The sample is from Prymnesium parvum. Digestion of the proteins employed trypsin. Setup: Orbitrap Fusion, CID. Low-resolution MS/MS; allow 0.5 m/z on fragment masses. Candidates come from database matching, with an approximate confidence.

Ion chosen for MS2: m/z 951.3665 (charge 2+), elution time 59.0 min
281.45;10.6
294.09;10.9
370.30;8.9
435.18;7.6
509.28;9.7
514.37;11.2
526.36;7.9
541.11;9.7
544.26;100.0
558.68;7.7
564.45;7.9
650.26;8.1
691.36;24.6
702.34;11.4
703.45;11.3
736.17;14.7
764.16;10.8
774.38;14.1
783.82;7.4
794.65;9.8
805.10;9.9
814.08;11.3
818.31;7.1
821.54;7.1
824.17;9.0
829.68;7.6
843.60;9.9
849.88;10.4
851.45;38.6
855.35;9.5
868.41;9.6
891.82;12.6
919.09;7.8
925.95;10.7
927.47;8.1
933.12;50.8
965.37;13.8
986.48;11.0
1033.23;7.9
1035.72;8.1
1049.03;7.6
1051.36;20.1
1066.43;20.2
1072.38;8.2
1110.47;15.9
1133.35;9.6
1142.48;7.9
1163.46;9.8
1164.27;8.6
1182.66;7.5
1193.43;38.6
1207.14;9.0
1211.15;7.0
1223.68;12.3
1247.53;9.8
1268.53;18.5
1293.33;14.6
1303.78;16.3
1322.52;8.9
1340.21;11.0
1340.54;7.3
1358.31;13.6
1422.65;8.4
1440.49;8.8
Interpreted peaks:
mz,ion
544.26,y5
851.45,y8
1193.43,b12-H2O
691.36,y6
1066.43,y10
1051.36,b10
1268.53,y12
965.37,y9
1358.31,b13
1163.46,y11-H2O
1164.27,y11-H2O M+1
526.36,y5-H2O
1033.23,b10-H2O
1340.54,b13-H2O
818.31,b8-H2O
Interpretation: NDEGSMSDTNGCFPGQSR
Assignment confidence: probable
Modifications: none
Mass error: -6.9 ppm
Stretches of unproven order: N1-M6, S7-D8, G11-C12, P14-R18